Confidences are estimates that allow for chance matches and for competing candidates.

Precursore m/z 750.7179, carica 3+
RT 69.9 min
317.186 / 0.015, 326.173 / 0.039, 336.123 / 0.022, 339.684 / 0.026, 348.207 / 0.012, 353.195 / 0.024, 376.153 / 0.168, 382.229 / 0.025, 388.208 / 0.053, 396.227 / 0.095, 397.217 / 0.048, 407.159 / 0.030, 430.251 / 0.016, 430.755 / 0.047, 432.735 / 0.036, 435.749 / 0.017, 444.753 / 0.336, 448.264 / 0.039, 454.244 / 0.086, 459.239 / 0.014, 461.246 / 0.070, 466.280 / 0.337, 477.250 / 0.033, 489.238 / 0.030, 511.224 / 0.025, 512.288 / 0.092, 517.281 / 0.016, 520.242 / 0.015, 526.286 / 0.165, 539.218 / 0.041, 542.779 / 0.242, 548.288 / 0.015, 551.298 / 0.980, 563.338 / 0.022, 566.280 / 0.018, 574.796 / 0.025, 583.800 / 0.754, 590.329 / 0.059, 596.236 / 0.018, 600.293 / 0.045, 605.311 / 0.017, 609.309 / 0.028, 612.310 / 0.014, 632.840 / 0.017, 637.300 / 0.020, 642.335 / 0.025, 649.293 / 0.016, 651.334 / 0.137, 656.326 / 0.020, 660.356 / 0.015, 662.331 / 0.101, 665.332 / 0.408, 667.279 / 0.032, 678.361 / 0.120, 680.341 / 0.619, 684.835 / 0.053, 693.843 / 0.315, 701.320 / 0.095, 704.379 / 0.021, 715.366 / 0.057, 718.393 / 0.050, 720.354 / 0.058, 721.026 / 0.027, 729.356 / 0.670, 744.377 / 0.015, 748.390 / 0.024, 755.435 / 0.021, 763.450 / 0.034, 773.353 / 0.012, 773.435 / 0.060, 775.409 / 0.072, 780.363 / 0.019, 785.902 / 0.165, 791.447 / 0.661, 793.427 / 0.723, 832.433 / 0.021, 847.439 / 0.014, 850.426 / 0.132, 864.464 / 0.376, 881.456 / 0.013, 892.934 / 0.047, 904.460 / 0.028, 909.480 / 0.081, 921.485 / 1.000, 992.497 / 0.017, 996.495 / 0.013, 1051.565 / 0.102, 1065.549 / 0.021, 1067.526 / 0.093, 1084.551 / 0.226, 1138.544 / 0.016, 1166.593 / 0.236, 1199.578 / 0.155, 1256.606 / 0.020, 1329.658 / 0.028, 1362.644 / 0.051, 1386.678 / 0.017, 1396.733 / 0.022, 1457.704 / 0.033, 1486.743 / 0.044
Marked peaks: {"317.186": "y3+", "454.244": "y4+", "551.298": "y5+", "680.341": "y6+", "793.427": "y7+", "397.217": "y7++", "864.464": "y8+", "432.735": "y8++", "921.485": "y9+", "461.246": "y9++", "1084.551": "y10+", "542.779": "y10++", "1199.578": "y11+", "600.293": "y11++", "1362.644": "y12+", "892.934": "y16++", "353.195": "b3+", "466.280": "b4+", "563.338": "b5+", "678.361": "b6+", "339.684": "b6++", "791.447": "b7+", "396.227": "b7++", "444.753": "b8++", "1051.565": "b9+", "526.286": "b9++", "1166.593": "b10+", "583.800": "b10++", "1329.658": "b11+", "665.332": "b11++", "1386.678": "b12+", "693.843": "b12++", "1457.704": "b13+", "729.356": "b13++", "785.902": "b14++", "850.426": "b15++", "662.331": "y6-H2O+", "775.409": "y7-H2O+", "388.208": "y7-H2O++", "847.439": "y8-NH3+", "904.460": "y9-NH3+", "1067.526": "y10-NH3+", "660.356": "b6-H2O+", "773.435": "b7-H2O+", "435.749": "b8-H2O++", "517.281": "b9-H2O++", "574.796": "b10-H2O++", "656.326": "b11-H2O++", "684.835": "b12-H2O++", "720.354": "b13-H2O++", "763.450": "a7+", "326.173": "int(LPD)", "336.123": "int(DYG)", "348.207": "int(PHI)", "376.153": "int(PYD)", "407.159": "int(DYGA)", "477.250": "int(LEPH)", "489.238": "int(DLPY)", "539.218": "int(PYDY)", "596.236": "int(PYDYG)", "667.279": "int(PYDYGA)", "701.320": "int(PDLPYD)"}
Peptide: KHSLPDLPYDYGALEPHINA [high]
Formula: C103H152N26O31
Calculated mass: 2249.1117 Da
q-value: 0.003
Order taken from the database: K1-S3, I18-A20

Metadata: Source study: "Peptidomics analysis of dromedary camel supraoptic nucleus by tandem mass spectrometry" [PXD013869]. Source organism: Camelus dromedarius. Sample details: run type: fraction series; material: supraoptic nucleus; setting: winter; extract: aqueous 2,5-dihydroxybenzoic acid extract, C18 HPLC fraction. Keep in mind that nobody digested this sample with a protease before measuring it. Source instrument: impact HD.